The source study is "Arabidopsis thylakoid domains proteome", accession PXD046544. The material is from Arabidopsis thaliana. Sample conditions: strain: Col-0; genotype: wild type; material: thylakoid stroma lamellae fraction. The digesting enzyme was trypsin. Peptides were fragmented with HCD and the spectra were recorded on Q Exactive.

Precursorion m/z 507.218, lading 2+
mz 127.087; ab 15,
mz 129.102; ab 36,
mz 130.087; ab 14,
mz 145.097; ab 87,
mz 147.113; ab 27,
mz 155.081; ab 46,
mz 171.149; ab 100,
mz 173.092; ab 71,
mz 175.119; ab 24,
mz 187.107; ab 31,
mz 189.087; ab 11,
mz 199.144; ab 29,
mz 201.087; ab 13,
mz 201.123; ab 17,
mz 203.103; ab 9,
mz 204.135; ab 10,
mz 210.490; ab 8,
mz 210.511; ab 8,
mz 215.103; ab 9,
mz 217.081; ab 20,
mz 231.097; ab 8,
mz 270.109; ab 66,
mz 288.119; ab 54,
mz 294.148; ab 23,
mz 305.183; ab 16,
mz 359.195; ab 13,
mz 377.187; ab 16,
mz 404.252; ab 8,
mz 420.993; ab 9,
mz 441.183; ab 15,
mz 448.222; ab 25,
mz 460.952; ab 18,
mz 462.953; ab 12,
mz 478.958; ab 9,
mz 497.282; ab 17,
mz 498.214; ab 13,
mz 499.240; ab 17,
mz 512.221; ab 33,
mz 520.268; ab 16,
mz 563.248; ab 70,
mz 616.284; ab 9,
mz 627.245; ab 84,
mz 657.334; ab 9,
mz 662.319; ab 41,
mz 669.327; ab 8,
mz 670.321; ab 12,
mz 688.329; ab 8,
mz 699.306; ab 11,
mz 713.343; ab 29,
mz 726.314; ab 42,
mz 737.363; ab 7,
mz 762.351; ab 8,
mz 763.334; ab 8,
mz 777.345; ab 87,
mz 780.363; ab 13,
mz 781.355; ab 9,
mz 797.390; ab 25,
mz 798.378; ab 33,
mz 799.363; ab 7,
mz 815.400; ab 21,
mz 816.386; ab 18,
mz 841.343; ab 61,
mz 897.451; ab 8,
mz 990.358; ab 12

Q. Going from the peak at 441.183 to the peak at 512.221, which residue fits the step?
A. The interval measures 71.038 and matches alanine (A), residue mass 71.037.

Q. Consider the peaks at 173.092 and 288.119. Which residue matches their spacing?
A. It works out to 115.027, which fits aspartate (D) (residue mass 115.027).

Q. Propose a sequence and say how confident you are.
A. {"ATDVDAM[+15.9949]M[+15.9949]K": "almost certain"}

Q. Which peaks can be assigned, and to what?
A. 129.102 = y1-H2O, 130.087 = y1-NH3, 145.097 = a2, 147.113 = y1, 155.081 = b2-H2O, 173.092 = b2, 270.109 = b3-H2O, 288.119 = b3, 294.148 = y2, 377.187 = y3-CH4SO, 441.183 = y3, 448.222 = y4-CH4SO, 498.214 = precursor-H2O^2+, 512.221 = y4, 563.248 = y5-CH4SO, 627.245 = y5, 662.319 = y6-CH4SO, 726.314 = y6, 777.345 = y7-CH4SO, 841.343 = y7

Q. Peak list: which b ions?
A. b2 and b3.

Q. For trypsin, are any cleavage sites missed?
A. No, none.

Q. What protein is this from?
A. 3-oxoacyl-[acyl-carrier-protein] reductase, chloroplastic (At1g24360, P33207), residues 138 to 146 (shared; other genes: 4).